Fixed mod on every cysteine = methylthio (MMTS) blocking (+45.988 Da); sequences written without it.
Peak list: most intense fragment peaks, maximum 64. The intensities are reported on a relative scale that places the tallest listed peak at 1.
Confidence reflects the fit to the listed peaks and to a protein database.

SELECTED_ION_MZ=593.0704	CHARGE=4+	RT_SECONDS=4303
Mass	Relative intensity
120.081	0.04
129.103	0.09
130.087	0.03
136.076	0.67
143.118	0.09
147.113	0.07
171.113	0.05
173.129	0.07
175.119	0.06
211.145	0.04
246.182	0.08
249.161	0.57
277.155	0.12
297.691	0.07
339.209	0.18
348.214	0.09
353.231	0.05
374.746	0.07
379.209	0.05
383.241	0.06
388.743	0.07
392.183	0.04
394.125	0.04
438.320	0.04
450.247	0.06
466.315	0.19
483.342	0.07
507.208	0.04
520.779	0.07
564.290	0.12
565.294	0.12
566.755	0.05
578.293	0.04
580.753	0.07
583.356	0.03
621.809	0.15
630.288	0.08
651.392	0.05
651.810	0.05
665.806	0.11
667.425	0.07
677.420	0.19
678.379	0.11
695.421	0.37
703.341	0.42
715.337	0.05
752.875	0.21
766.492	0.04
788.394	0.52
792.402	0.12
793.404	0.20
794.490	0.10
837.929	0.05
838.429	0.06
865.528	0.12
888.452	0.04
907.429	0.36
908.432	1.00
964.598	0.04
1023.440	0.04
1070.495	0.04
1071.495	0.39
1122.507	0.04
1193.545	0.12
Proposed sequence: [Delta:H(2)C(2)]-RLGIQTVAVYSDADRDSLHVK
Confidence: 75%
Not ruled out: none in contention
Precursor neutral mass: 2368.252 Da
Assigned peaks: y1 (147.113) | y2 (246.182) | y3 (383.241) | y5 (583.356) | y9 2+ (520.779) | y10 2+ (578.293) | y11 2+ (621.809) | y12 2+ (703.341) | y13 2+ (752.875) | y14 2+ (788.394) | y15 2+ (837.929) | y16 2+ (888.452) | b3 (353.231) | b4 (466.315) | b5 2+ (297.691) | b6 (695.421) | b6 2+ (348.214) | b7 (794.490) | b8 (865.528) | b9 (964.598) | y1-H2O (129.103) | y1-NH3 (130.087) | b6-H2O 2+ (339.209) | b7-H2O 2+ (388.743) | a4 (438.320) | a6 (667.425) | a7 (766.492) | int LG-CO (143.118) | int LG (171.113) | Imm-Y (136.076) | y15 2+ 13C (838.429)

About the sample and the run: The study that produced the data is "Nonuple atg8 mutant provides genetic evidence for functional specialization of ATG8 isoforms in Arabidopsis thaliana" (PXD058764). The origin of the sample is Arabidopsis thaliana. Conditions of this sample: strain: Col-0; material: seedlings, 7-day-old; extract: streptavidin pull-down of biotinylated proteins, on-bead trypsin digest. The enzyme used for digestion was trypsin. Fragmentation by HCD; spectra measured on Orbitrap Exploris 480.